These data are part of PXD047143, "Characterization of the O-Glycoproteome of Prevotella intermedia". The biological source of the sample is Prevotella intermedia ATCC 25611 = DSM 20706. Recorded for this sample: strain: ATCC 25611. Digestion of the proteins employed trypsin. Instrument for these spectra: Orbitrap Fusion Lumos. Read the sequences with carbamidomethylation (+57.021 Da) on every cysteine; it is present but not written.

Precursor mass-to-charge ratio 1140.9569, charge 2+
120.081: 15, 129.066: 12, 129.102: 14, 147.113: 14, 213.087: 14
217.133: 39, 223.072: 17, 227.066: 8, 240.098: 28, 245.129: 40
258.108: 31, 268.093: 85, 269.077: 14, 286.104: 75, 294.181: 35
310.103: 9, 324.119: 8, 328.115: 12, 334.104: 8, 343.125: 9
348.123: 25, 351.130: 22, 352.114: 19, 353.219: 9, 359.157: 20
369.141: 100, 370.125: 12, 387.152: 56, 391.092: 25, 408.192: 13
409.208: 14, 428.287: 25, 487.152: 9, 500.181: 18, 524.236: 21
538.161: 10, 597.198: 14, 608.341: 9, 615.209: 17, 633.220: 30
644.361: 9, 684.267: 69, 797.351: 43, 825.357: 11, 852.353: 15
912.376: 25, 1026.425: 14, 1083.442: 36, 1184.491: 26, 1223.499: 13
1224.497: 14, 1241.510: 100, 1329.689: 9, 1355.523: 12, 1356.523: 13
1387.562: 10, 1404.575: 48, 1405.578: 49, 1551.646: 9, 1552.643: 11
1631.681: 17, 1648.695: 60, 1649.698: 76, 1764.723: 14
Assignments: [(369.141, "b3-H2O"), (1241.510, "y11"), (268.093, "b2-H2O"), (1649.698, "y14+i"), (286.104, "b2"), (684.267, "y5"), (1648.695, "y14"), (387.152, "b3"), (1405.578, "y12+i"), (1404.575, "y12"), (797.351, "y6"), (245.129, "internal-PF"), (217.133, "internal-PF-CO"), (1083.442, "y9"), (294.181, "y2"), (258.108, "a2"), (633.220, "b5"), (1184.491, "y10"), (391.092, "internal-CDD"), (348.123, "internal-TMD"), (912.376, "y7"), (524.236, "y4"), (359.157, "a3"), (500.181, "b4-H2O"), (615.209, "b5-H2O"), (1631.681, "y14-NH3"), (120.081, "immonium F"), (129.102, "y1-H2O"), (1026.425, "y8"), (409.208, "y3"), (269.077, "b2-NH3"), (147.113, "y1"), (1224.497, "y11-H2O+i"), (213.087, "internal-DP"), (408.192, "internal-PFY"), (1223.499, "y11-H2O"), (129.066, "a1"), (370.125, "b3-NH3"), (1552.643, "y13+i"), (538.161, "internal-CDDF"), (1551.646, "y13")]
Match: (+42.01)-NETMDPFYGTGNDICDDFK
Confidence: moderate
Precursor neutral mass: 2279.899 Da